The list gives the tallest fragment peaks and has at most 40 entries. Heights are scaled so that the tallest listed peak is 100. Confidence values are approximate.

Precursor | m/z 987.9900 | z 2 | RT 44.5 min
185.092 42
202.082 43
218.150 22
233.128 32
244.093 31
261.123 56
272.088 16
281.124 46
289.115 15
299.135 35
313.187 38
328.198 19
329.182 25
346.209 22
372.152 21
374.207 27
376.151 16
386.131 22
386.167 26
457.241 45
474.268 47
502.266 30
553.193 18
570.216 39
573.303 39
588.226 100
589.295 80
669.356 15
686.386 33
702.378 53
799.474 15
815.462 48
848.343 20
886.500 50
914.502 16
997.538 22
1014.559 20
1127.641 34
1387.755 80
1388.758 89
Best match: PSNSSDPYLQALIDQQAK [99%]
PTMs: none; Formula: C85H135N23O31; Theoretical neutral mass: 1973.9694 Da; Backbone bonds with an ion: 13 of 17; From protein: arsenite-transporting ATPase (CT1939, Q8KB52); Observed mass: 1973.965 Da; Cleavage: one end was not made by the enzyme; Stretches of unproven order: P1-S2, S5-D6, P7-Y8, A17-K18
Fragment annotation: 185.09 b2+ | 202.08 SN internal | 218.15 y2+ | 233.13 PY-CO internal | 244.09 DQ internal | 261.12 PY internal | 281.12 b3-H2O+ | 289.12 SNS internal | 299.14 b3+ | 313.19 LQA internal | 328.20 y3-H2O+ | 329.18 y3-NH3+ | 346.21 y3+ | 372.15 DQQ internal | 374.21 PYL internal | 376.15 DPY internal | 386.17 b4+ | 457.24 y4-NH3+ | 474.27 y4+ | 502.27 PYLQ internal | 570.22 b6-H2O+ | 573.30 PYLQA internal | 588.23 b6+ | 589.30 y5+ | 686.39 PYLQAL internal | 702.38 y6+ | 815.46 y7+ | 848.34 b8+ | 886.50 y8+ | 997.54 y9-NH3+ | 1014.56 y9+ | 1127.64 y10+ | 1387.76 y12+ | 1388.76 y12+ M+1

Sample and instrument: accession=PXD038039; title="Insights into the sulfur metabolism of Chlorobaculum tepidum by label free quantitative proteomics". Species sampled: Chlorobaculum tepidum TLS. Conditions of this sample: material: extracellular sulfur globules; time: 40 hours post incubation. Proteins were subjected to digestion with trypsin. Fragment ions were generated by HCD.